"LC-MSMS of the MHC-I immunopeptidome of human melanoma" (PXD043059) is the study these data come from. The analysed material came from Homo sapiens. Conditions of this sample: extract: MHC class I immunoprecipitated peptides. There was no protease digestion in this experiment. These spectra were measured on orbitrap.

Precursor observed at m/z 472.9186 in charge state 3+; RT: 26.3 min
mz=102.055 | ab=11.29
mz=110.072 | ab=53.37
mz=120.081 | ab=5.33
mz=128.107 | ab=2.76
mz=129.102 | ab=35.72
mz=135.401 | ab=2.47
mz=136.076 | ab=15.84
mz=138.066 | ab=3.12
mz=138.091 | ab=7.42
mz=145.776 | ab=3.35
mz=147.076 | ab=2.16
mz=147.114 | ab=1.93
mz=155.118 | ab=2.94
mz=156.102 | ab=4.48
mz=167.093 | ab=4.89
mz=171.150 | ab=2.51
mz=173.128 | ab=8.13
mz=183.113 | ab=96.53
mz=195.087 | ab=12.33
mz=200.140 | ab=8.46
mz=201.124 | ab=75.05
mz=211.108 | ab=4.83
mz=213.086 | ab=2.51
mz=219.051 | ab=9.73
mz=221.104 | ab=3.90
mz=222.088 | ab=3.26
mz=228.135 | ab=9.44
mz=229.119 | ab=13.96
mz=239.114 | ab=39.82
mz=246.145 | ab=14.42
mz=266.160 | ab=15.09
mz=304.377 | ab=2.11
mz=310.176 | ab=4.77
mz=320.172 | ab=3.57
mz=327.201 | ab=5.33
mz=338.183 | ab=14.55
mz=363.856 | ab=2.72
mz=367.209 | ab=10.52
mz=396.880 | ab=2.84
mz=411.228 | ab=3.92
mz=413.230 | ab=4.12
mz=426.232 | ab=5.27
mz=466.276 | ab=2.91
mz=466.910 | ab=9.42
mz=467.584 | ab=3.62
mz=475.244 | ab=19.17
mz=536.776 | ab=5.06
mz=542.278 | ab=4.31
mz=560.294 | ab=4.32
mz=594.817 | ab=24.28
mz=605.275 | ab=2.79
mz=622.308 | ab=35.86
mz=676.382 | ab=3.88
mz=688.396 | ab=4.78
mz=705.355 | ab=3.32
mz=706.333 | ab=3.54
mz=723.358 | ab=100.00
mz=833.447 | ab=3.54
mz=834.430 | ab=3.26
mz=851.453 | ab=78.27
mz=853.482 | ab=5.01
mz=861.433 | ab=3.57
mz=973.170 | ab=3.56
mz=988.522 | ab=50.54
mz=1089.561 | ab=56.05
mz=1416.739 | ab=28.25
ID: EVVTHKTFHRY (firm)
Formula: C65H97N19O17 | Calculated monoisotopic mass: 1415.7310 Da | Mass error: +2.1 ppm | Matched intensity: 72% | Backbone bonds with an ion: 8 of 10 | Source protein: tRNA endonuclease ANKZF1 (ANKZF1, Q9H8Y5) | Organism: Homo sapiens | Order not fixed by the main ion series: E1-V2, R10-Y11
Peaks accounted for:
ion	m/z
a1	102.06
immonium H	110.07
immonium F	120.08
immonium Y	136.08
a2	201.12
b2-H2O	211.11
internal TH-H2O	221.10
b2	229.12
internal TH	239.11
internal HK	266.16
b3-H2O	310.18
y2-H2O	320.17
y2	338.18
y8+++	363.86
internal THK	367.21
y9+++	396.88
b4-H2O	411.23
y6++	426.23
internal VTHK	466.28
p-H2O+++	466.91
y3	475.24
y8-NH3++	536.78
y9++	594.82
y4-NH3	605.28
y4	622.31
b6-H2O	676.38
y5-H2O	705.36
y5-NH3	706.33
y5	723.36
y6-H2O	833.45
y6-NH3	834.43
y6	851.45
y7	988.52
y8	1089.56
p	1416.74